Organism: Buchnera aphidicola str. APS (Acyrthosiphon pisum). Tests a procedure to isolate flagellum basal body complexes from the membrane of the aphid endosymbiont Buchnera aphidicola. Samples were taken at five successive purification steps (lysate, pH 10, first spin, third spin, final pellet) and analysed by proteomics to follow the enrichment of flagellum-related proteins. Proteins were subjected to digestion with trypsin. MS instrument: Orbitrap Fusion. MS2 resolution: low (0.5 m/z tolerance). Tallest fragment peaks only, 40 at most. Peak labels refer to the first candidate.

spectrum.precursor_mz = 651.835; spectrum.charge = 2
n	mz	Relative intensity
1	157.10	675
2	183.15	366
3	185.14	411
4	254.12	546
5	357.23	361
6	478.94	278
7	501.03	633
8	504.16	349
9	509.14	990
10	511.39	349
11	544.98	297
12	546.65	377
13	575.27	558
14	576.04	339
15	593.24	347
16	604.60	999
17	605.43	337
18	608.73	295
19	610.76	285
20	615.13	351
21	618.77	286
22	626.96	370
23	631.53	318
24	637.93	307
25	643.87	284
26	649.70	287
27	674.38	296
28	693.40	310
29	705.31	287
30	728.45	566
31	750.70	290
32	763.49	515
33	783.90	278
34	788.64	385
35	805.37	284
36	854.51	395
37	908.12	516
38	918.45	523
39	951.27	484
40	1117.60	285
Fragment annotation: 575.27 = y5+ | 805.37 = y7+ | 918.45 = y8+ | 728.45 = b7+ | 183.15 = b2-H2O+ | 254.12 = b3-H2O+
ID: ISAIIDDPSPM[Oxidation]K, fairly high
Modifications: oxidation on M11
Elemental formula: C56H95N13O20S
Theoretical neutral mass: 1301.6537 Da
Share of listed intensity explained: 17%
Stretches of unproven order: I1-I4, P8-K12